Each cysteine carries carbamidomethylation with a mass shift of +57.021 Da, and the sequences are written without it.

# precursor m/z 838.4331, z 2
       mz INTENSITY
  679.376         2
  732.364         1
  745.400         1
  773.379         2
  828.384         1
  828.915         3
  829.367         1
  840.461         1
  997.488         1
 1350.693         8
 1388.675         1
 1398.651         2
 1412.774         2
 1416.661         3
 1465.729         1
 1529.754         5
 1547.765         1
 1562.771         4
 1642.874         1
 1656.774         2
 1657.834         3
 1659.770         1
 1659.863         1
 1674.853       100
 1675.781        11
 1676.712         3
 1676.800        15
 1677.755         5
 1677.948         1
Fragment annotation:
745.400,y6
997.488,y8
1350.693,y11
1465.729,y12
1562.771,y13
679.376,b6
1416.661,b12
1529.754,b13
773.379,y13-NH3^2
1398.651,b12-H2O
1388.675,a12
Interpretation: LPDPQKHDNQGWIK, very high, 99%
Calculated mass: 1674.8478 Da; Bond coverage: 7 of 13; Neutral mass: 1674.852 Da; Order taken from the database: P4-K6, H7-D8, N9-W12

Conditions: The biological material was derived from Chryseobacterium nematophagum. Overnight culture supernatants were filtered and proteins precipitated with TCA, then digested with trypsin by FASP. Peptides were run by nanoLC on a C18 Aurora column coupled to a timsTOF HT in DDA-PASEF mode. Enzyme used for proteolysis: trypsin. Instrument of acquisition: timsTOF HT.